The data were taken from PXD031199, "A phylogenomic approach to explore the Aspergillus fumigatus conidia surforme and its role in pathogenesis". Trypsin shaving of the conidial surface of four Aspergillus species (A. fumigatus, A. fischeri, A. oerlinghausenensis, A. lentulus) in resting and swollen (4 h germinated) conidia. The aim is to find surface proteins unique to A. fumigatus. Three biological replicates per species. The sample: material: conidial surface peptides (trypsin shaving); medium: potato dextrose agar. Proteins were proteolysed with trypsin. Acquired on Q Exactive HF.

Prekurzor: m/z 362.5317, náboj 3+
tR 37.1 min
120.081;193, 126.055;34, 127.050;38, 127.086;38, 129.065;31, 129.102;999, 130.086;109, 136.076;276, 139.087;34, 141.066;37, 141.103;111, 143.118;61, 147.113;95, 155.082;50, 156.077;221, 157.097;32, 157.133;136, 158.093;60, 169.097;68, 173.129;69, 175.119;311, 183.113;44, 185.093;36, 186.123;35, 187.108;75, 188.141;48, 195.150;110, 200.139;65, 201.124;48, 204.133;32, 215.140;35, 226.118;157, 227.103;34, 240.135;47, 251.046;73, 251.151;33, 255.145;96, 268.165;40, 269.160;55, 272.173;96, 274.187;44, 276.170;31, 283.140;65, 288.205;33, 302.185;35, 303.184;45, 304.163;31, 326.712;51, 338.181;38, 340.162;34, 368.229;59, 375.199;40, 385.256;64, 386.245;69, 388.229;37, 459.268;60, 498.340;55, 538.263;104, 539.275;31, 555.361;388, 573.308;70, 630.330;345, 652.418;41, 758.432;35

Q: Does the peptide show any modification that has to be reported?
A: No.

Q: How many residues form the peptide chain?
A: Peptide length = 11 residues.

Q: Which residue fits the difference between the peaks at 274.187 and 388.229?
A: A gap of 114.042 fits asparagine (N), residue mass 114.043.

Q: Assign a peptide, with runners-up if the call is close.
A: GVGNKGNANVR
Posterior probability: 0.99
Alternative assignments: n/a

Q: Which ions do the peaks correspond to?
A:
a2+ 129.102
y6+ 630.330
y1+ 175.119
y5+ 573.308
y1-NH3+ 158.093
y4+ 459.268
y2+ 274.187
y3+ 388.229
a3+ 186.123
y7+ 758.432
b2-H2O+ 139.087
b2+ 157.097

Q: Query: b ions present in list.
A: b2.